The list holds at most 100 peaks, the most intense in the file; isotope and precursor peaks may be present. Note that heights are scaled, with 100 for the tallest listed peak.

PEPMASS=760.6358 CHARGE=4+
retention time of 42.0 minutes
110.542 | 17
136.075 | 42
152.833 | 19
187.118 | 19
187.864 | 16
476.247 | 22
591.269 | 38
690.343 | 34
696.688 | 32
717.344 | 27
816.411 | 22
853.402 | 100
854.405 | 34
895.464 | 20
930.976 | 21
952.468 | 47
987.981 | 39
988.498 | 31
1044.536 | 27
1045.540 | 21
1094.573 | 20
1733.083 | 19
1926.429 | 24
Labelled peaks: 136.075 Imm-Y; 476.247 y4; 591.269 y5; 690.343 y6; 696.688 b19+++; 717.344 b7; 816.411 b8; 853.402 y7; 854.405 y7 M+1; 895.464 b16++; 930.976 b17++; 952.468 y8; 987.981 b18++; 1044.536 b10; 1045.540 b10 M+1
Sequence: KGESESVVEVFKNQLDANLVYVDATER
Confidence: strong, 90%
Modified residues: none; Monoisotopic mass: 3038.5197 Da; Intensity explained: 76%; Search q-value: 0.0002; Source protein: GMP synthase (glutamine-hydrolyzing) (CPZ25_011430, A0A4V1GM36); Protein positions: 180-206; Taxon: Eubacterium maltosivorans; Measured neutral mass: 3038.514 Da

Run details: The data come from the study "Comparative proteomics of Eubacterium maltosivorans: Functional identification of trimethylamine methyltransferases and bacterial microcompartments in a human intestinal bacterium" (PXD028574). Origin (species): Eubacterium maltosivorans. Recorded for this sample: material: cells; medium: basal medium with 2.5 g/L peptone and 2.5 g/L yeast extract; time: late exponential phase. Proteolysis: trypsin. Peptides were fragmented with HCD and the spectra were recorded on Orbitrap Exploris 480.